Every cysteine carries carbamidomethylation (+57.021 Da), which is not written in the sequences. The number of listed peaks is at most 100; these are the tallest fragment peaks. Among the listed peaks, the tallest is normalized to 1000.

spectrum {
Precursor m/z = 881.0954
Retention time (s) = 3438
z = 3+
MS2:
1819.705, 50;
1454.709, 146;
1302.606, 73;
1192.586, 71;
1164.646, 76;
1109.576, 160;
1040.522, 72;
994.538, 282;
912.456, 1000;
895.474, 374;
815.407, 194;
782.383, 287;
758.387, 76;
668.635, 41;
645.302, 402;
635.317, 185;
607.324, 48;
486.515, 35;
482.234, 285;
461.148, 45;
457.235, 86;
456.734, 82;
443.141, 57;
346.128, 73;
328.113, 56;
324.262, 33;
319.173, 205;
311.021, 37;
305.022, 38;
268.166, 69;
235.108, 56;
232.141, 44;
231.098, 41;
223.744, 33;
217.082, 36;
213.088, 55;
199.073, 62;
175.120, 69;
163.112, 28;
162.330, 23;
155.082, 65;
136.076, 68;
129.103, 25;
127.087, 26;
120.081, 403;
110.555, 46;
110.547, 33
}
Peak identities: 175.12 -> y1+, 232.14 -> y2+, 319.17 -> y3+, 482.23 -> y4+, 645.30 -> y5+, 758.39 -> y6+, 815.41 -> y7+, 912.46 -> y8+, 456.73 -> y8++, 1040.52 -> y9+, 1302.61 -> y11+, 635.32 -> b5+, 782.38 -> b6+, 895.47 -> b7+, 994.54 -> b8+, 1109.58 -> b9+, 607.32 -> a5+, 127.09 -> internal PG-CO, 155.08 -> internal PG, 199.07 -> internal DT-H2O, 213.09 -> internal TE-H2O, 217.08 -> internal DT, 231.10 -> internal TE, 268.17 -> internal PGL, 328.11 -> internal DTE-H2O, 346.13 -> internal DTE, 120.08 -> immonium F, 136.08 -> immonium Y, 457.24 -> y8++ iso1
First choice: RDYSLFLVDTEDFQPGLYYSGR, probability 99%
PTMs: none
Calculated monoisotopic mass: 2640.2496 Da
Precursor error: +5.6 ppm
Explained intensity: 85%
Organism: Homo sapiens
Measured neutral mass: 2640.264 Da

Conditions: Source organism: Homo sapiens. Frag. method: HCD.